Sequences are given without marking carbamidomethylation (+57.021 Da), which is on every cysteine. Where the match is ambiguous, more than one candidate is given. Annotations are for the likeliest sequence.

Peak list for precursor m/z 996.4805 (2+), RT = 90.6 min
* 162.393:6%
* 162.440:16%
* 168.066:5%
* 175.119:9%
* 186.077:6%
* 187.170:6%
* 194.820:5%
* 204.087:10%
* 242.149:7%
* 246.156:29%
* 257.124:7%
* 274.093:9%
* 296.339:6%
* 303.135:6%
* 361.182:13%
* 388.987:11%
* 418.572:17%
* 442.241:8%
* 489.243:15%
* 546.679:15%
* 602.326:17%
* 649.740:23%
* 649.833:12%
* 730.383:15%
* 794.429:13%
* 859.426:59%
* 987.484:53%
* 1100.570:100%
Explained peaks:
  175.119 y1
  242.149 b2
  246.156 y2
  257.124 internal QQ
  361.182 y3
  489.243 y4
  602.326 y5
  730.383 y6
  859.426 y7
  987.484 y8
  1100.570 y9
Match: LQQQNS[Phospho]ILQEQLQDAR
Certainty: confident
Chemical formula: C79H135N26O32P | Error: -0.4 ppm | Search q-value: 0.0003 | Observed mass: 1990.946 Da | Order taken from the database: L1-Q2, Q3-I7

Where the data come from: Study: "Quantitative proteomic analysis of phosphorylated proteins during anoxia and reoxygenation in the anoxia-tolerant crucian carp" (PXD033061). The sample analysed here came from Carassius carassius. The sample: material: brain; extract: phosphopeptides (TiO2 enrichment). Digested with trypsin. Instrument used: Q Exactive.